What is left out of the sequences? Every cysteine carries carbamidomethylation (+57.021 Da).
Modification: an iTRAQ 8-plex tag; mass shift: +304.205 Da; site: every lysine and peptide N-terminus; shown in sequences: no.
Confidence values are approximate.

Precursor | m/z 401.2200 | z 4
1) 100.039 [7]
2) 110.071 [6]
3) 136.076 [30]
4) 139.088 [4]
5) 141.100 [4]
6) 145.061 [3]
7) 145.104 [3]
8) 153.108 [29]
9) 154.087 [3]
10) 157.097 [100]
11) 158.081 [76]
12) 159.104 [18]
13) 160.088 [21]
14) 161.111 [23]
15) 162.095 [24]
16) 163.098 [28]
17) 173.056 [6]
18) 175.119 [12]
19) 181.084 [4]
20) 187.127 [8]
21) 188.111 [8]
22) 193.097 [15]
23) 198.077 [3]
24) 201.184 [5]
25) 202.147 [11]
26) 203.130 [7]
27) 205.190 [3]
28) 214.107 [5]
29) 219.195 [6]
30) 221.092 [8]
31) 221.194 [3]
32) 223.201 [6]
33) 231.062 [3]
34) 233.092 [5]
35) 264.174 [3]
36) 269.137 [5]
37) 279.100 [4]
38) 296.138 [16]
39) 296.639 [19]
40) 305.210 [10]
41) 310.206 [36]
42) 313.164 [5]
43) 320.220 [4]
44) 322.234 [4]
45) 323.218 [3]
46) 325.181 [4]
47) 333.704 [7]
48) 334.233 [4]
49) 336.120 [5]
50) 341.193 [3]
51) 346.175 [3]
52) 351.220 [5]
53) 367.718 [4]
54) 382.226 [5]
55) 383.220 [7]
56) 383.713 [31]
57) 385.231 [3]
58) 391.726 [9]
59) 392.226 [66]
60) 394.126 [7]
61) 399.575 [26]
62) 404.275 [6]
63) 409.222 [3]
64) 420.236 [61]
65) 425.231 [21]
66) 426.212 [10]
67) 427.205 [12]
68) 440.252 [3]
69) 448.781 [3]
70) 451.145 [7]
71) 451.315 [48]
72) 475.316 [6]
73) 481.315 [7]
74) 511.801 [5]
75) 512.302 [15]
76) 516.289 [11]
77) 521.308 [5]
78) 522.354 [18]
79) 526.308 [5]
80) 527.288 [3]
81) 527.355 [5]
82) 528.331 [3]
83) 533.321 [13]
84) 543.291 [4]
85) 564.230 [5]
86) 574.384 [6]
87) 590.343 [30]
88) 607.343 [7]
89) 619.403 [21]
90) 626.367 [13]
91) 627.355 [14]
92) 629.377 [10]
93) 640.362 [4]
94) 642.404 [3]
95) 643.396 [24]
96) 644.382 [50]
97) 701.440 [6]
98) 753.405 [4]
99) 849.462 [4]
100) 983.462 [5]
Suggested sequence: DIGYDDPAK
Probability correct: 99%
Formula: C57[13C]14H112N16[15N]2O23; Monoisotopic mass: 1600.8558 Da; Cleavages seen: 8 of 8; Species: Phaeodactylum tricornutum; Observed mass: 1600.851 Da; Residues the ladder does not order: none
Peaks accounted for: 451.315 y1; 522.354 y2; 619.403 y3; 310.206 y3++; 367.718 y4++; 849.462 y5; 425.231 y5++; 420.236 b1; 533.321 b2; 590.343 b3; 753.405 b4; 983.462 b6; 336.120 internal GYD; 451.145 internal GYDD; 136.076 immonium Y; 305.210 cleaved tag

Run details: Biological source: Phaeodactylum tricornutum. The sample: material: cells. Cleaved with trypsin. These spectra were measured on LTQ Orbitrap Velos.